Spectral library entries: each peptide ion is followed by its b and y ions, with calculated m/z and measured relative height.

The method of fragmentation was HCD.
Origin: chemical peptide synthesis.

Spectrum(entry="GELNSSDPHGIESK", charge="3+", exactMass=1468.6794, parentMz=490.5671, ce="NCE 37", mass_to_charge=[147.113, 187.071, 234.145, 300.155, 335.680, 363.187, 384.206, 441.719, 485.235, 528.751, 533.293, 585.773, 670.352, 767.405, 882.432], h=[6733, 8369, 7437, 1370, 2632, 1876, 7983, 3064, 1284, 1602, 6353, 1184, 2683, 10000, 6787], ann=["y1", "b2", "y2", "b3", "y6²⁺", "y3", "y7²⁺", "y8²⁺", "y9²⁺", "y10²⁺", "y5", "y11²⁺", "y6", "y7", "y8"])

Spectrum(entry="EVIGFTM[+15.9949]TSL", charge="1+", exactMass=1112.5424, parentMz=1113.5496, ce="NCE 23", mass_to_charge=[467.217, 546.292, 568.265, 647.340, 772.355, 794.375, 885.439, 895.423, 982.455], h=[2615, 1674, 4443, 2822, 5713, 3323, 10000, 5615, 5425], ann=["y4", "b5", "y5", "b6", "y7", "b7", "y8", "b8", "b9"])

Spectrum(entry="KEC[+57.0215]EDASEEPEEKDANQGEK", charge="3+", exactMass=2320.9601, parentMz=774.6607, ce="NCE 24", mass_to_charge=[147.113, 509.744, 622.791, 646.315, 662.245, 687.313, 761.342, 830.868, 838.833, 889.437, 949.357, 1032.919, 1078.399, 1088.435, 1097.440, 1244.575], h=[1202, 1232, 10000, 995, 1198, 2920, 1786, 2358, 1589, 1464, 1525, 2820, 3599, 1302, 4197, 1479], ann=["y1", "y9²⁺", "y11²⁺", "y6", "b5", "y12²⁺", "y7", "y15²⁺", "b14²⁺", "y8", "b8", "y18²⁺", "b9", "b19²⁺", "y19²⁺", "y11"])

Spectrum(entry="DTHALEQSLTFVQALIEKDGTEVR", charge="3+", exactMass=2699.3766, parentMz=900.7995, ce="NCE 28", mass_to_charge=[175.119, 274.187, 354.141, 425.178, 523.777, 538.262, 561.299, 667.305, 676.326, 679.867, 735.865, 771.383, 795.363, 802.936, 804.421, 853.460, 910.002, 933.464, 953.518, 1017.547, 1046.548, 1082.068, 1138.610, 1159.632, 1174.129, 1214.106, 1230.669, 1358.727], h=[1425, 3293, 7212, 8994, 752, 5537, 3474, 3042, 2739, 1256, 991, 3999, 2058, 1813, 2708, 1907, 1234, 4036, 3428, 5962, 3469, 8955, 10000, 2568, 6821, 1521, 1949, 1846], ann=["y1", "y2", "b3", "b4", "y9²⁺", "b5", "y5", "b6", "y6", "y12²⁺", "b13²⁺", "b14²⁺", "b7", "y14²⁺", "y7", "y15²⁺", "y16²⁺", "y8", "y17²⁺", "y18²⁺", "y9", "y19²⁺", "y20²⁺", "y10", "y21²⁺", "b22²⁺", "y11", "y12"])

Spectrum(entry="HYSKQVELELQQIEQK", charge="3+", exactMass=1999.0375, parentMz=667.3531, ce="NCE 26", mass_to_charge=[147.113, 275.171, 301.130, 372.195, 387.211, 388.162, 404.214, 436.717, 443.753, 493.259, 516.257, 517.298, 557.780, 564.817, 614.322, 629.338, 644.315, 645.357, 678.351, 742.381, 743.383, 773.415, 798.923, 850.465, 863.444, 872.426, 886.499, 927.473, 931.997, 985.510, 1015.542, 1114.553, 1128.626, 1227.637, 1257.668, 1356.737], h=[3003, 3853, 4431, 3462, 431, 323, 4949, 4604, 1501, 7461, 1310, 3618, 9629, 1251, 7407, 416, 1174, 6587, 5449, 6724, 2964, 9839, 4729, 4075, 4124, 2852, 10000, 2996, 5024, 1626, 8882, 1749, 5591, 801, 2360, 460], ann=["y1", "y2", "b2", "b6²⁺", "y6²⁺", "b3", "y3", "b7²⁺", "y7²⁺", "b8²⁺", "b4", "y4", "b9²⁺", "y9²⁺", "b10²⁺", "y10²⁺", "b5", "y5", "b11²⁺", "b12²⁺", "b6", "y6", "b13²⁺", "y14²⁺", "b14²⁺", "b7", "y7", "b15²⁺", "y15²⁺", "b8", "y8", "b9", "y9", "b10", "y10", "y11"])

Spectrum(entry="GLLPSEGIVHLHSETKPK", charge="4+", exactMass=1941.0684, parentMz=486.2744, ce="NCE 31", mass_to_charge=[147.113, 171.113, 237.158, 244.166, 284.197, 345.195, 359.533, 372.261, 392.556, 413.725, 449.258, 470.267, 473.308, 492.272, 502.282, 521.283, 538.796, 553.634, 588.330, 591.328, 597.324, 602.351, 644.872, 654.346, 673.383, 689.383, 737.904, 767.430, 781.420, 826.442, 829.947, 939.526, 1076.585, 1175.653], h=[325, 2825, 60, 3364, 896, 93, 83, 216, 52, 947, 63, 577, 573, 56, 52, 414, 1332, 10000, 1299, 573, 38, 220, 246, 48, 2544, 1270, 2341, 32, 5771, 1257, 480, 532, 405, 142], ann=["y1", "b2", "y4²⁺", "y2", "b3", "y6²⁺", "y9³⁺", "y3", "y10³⁺", "y7²⁺", "y12³⁺", "y8²⁺", "y4", "y13³⁺", "b10²⁺", "y14³⁺", "y9²⁺", "y15³⁺", "y10²⁺", "y16³⁺", "b6", "y5", "y11²⁺", "b7", "y12²⁺", "y6", "y13²⁺", "b8", "y14²⁺", "y7", "y15²⁺", "y8", "y9", "y10"])

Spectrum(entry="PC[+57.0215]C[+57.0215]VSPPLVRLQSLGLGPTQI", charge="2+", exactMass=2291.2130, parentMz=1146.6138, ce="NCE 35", mass_to_charge=[132.102, 258.091, 260.160, 361.208, 418.121, 458.261, 515.282, 517.190, 604.222, 701.275, 1282.748, 1407.724, 1591.953, 1664.861, 1689.006, 1776.038, 1875.106], h=[515, 8823, 1786, 531, 10000, 1869, 1620, 1803, 1887, 616, 889, 623, 1736, 632, 6465, 2112, 607], ann=["y1", "b2", "y2", "y3", "b3", "y4", "y5", "b4", "b5", "b6", "y12", "b12", "y15", "b15", "y16", "y17", "y18"])